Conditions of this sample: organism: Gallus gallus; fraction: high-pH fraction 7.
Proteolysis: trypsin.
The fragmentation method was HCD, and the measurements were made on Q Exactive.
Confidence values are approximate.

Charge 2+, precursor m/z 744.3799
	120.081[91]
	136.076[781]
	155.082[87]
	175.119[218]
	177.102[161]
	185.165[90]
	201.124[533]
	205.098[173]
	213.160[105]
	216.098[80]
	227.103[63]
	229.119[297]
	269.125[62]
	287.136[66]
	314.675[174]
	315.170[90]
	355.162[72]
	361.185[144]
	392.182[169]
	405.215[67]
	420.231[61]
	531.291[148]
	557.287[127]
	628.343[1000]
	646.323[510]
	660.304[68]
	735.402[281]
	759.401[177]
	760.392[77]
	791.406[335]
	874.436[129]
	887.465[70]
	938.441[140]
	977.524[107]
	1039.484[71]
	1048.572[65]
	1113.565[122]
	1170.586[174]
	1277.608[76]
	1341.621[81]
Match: GFLGPEQLPEC[Carbamidomethyl]LK
Estimated probability: 0.99
Lower-ranked matches: none in contention
Modified residues: carbamidomethylation on C11
Error: -2.5 ppm
Explained intensity: 24%
Bonds covered: 7 of 12
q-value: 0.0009
From protein: Malate dehydrogenase (MDH2, E1BVT3)
Organism: Gallus gallus
Stretches of unproven order: G1-F2, P5-E6, P9-E10, C11-K13
Marked peaks: 420.23 y3; 646.32 y5; 759.40 y6; 887.47 y7; 1113.57 y9; 557.29 y9²⁺; 1170.59 y10; 205.10 b2; 177.10 a2; 355.16 internal PEQ; 120.08 Imm-F
Probable second peptide in the scan: DLYANTVLSGGTTM[Oxidation]YPGIADR/3 at m/z 744.36, with 175.12 y1; 229.12 b2; 361.19 y3; 392.18 b3; 531.29 y5; 628.34 y6; 791.41 y7; 938.44 y8; 1039.48 y9; 1341.62 y13